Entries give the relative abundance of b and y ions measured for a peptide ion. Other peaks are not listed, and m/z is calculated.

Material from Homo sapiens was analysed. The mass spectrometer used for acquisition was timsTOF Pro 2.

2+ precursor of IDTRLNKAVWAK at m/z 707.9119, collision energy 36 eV
218.1499 : 47 [y2]; 404.2292 : 100 [y3];
486.2671 : 14 [b4]; 503.2976 : 28 [y4];
599.3511 : 60 [b5]; 702.4297 : 14 [y6];
713.3940 : 55 [b6]; 841.4890 : 13 [b7];
912.5261 : 47 [b8]; 929.5567 : 35 [y8];
1011.5945 : 29 [b9]; 1197.6738 : 41 [b10]

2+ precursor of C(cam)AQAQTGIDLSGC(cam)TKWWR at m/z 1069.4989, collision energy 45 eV
361.1983 : 100 [y2]; 547.2776 : 15 [y3];
559.2293 : 43 [b5]; 993.4724 : 40 [y7];
1193.5884 : 47 [y9]; 1579.7686 : 29 [y13]

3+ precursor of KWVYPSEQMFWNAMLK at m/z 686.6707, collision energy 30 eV
391.2374 : 15 [y3]; 414.2500 : 37 [b3];
445.7240 : 75 [b7 2+]; 455.2362 : 85 [y7 2+];
462.2745 : 35 [y4]; 575.2735 : 100 [b9 2+];
576.3174 : 34 [y5]; 577.3133 : 34 [b4];
761.3981 : 31 [b6]; 762.3967 : 17 [y6];
890.4407 : 17 [b7]; 899.9077 : 45 [b14 2+];
909.4651 : 35 [y7]; 1018.4993 : 37 [b8];
1040.5056 : 38 [y8]; 1168.5642 : 18 [y9];
1296.6082 : 15 [b10]; 1297.6068 : 15 [y10];
1481.6915 : 15 [y12]